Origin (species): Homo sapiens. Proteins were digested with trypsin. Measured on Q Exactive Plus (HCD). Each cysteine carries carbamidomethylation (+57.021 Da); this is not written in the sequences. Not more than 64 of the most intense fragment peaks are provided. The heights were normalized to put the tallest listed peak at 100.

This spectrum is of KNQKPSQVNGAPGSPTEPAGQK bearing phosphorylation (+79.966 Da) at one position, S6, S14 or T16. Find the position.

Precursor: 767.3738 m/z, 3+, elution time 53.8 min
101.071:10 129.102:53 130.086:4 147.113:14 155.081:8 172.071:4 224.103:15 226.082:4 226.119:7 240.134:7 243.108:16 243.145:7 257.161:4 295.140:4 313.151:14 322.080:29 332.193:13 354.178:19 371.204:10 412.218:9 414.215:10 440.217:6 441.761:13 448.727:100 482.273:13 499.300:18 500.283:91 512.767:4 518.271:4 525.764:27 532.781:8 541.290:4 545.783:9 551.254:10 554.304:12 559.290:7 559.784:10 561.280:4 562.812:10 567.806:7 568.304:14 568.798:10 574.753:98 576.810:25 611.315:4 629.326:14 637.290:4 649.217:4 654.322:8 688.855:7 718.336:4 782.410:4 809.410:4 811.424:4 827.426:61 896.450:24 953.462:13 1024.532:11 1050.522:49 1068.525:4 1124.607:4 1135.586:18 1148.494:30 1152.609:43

Ion evidence (y8(2+) at 414.215 and y8 at 827.426) fits S14, not T16. S14, not S6, is consistent with y11(2+) at 574.753, y11 at 1148.494 and b11 at 1152.609. The modification is assigned to S14: KNQKPSQVNGAPGS(+79.97)PTEPAGQK.

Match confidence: 99%
Peaks accounted for: 147.11 is y1, 332.19 is y3, 500.28 is y5, 629.33 is y6, 827.43 is y8, 414.22 is y8(2+), 1148.49 is y11, 574.75 is y11(2+), 243.15 is b2, 371.20 is b3, 499.30 is b4, 541.29 is b10(2+), 1152.61 is b11, 576.81 is b11(2+), 129.10 is y1-H2O, 130.09 is y1-NH3, 257.16 is y2-H2O, 611.32 is y6-H2O, 809.41 is y8-H2O, 896.45 is y9-H3PO4, 448.73 is y9-H3PO4(2+), 953.46 is y10-H3PO4, 1050.52 is y11-H3PO4, 525.76 is y11-H3PO4(2+), 561.28 is y12-H3PO4(2+), 226.12 is b2-NH3, 354.18 is b3-NH3, 482.27 is b4-NH3, 532.78 is b10-NH3(2+), 1135.59 is b11-NH3, 567.81 is b11-H2O(2+), 155.08 is internal PG, 172.07 is internal NG, 243.11 is internal NQ, 295.14 is internal PSQ-H2O, 313.15 is internal PSQ, 322.08 is internal PGS(+79.97), 412.22 is internal PSQV, 101.07 is imm Q